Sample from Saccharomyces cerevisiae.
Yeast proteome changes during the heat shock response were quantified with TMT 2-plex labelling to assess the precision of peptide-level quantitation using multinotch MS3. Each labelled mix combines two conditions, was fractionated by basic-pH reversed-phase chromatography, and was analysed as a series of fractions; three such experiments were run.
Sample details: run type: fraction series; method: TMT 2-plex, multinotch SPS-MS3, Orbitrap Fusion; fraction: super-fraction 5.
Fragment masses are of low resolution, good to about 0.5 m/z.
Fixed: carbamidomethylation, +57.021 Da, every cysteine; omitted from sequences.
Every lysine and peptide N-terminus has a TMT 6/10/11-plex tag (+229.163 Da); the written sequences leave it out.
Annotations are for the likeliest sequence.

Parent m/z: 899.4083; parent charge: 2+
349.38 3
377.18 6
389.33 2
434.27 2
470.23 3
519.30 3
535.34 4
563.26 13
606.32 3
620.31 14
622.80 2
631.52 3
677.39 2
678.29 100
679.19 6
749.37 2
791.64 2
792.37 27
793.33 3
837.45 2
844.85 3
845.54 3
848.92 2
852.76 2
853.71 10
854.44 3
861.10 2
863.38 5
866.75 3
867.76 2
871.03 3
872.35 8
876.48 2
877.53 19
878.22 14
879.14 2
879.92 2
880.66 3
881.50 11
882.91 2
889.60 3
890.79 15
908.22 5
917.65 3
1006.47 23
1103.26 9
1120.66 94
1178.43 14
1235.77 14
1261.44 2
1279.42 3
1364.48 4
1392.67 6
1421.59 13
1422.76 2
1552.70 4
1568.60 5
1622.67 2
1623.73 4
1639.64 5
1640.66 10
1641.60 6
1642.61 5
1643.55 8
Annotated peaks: 519.30 = y4, 620.31 = y5, 749.37 = y6, 1006.47 = y8, 1120.66 = y9, 1364.48 = y11, 1421.59 = y12, 377.18 = b1, 434.27 = b2, 563.26 = b3, 678.29 = b4, 792.37 = b5, 1178.43 = b8, 1279.42 = b9, 1392.67 = b10, 1552.70 = b11, 1623.73 = b12, 872.35 = b6-NH3, 1261.44 = b9-H2O, 349.38 = a1, 535.34 = a3, 679.19 = b4 isotope, 793.33 = b5 isotope, 1422.76 = y12 isotope
Possible identities:
* FGEDNPCETLCAR (confidence 0.99)
Chemical formula: C71[13C]4H117N20[15N]O26S2; Share of listed intensity explained: 64%; Measured neutral mass: 1796.802 Da